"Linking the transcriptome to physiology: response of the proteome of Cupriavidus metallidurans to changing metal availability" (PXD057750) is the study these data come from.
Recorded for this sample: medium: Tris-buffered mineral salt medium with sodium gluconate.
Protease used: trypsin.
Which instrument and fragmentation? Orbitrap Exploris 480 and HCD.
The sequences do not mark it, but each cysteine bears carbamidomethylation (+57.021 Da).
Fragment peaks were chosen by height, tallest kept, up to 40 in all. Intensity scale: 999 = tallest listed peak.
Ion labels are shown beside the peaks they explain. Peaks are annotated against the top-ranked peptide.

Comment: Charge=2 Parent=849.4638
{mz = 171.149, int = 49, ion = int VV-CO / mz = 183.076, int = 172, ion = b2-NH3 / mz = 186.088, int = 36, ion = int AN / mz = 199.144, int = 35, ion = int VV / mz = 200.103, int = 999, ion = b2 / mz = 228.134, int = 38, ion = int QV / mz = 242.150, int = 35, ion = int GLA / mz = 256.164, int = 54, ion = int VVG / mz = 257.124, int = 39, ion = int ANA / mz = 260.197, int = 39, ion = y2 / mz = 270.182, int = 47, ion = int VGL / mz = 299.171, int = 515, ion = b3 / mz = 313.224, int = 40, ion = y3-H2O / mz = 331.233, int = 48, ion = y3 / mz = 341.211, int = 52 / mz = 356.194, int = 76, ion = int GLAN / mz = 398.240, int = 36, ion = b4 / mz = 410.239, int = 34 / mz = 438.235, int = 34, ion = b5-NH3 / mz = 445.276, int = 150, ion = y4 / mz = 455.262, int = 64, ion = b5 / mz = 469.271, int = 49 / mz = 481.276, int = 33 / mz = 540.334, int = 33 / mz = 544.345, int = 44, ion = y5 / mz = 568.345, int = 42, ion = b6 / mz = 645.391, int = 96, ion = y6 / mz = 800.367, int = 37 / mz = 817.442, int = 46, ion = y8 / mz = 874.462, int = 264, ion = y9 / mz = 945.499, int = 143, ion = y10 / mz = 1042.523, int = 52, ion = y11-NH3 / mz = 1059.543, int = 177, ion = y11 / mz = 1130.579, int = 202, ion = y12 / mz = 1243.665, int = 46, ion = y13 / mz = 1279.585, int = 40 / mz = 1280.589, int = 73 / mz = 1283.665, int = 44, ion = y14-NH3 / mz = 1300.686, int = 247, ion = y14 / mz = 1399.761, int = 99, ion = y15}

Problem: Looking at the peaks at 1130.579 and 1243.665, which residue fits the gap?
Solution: A residue mass of 113.084, that of leucine or isoleucine (L/I), matches the observed gap of 113.086.

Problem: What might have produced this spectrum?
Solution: AQVVGLANAGGDTVNAIK
Conf.: confident, 99%
Close rivals: nothing close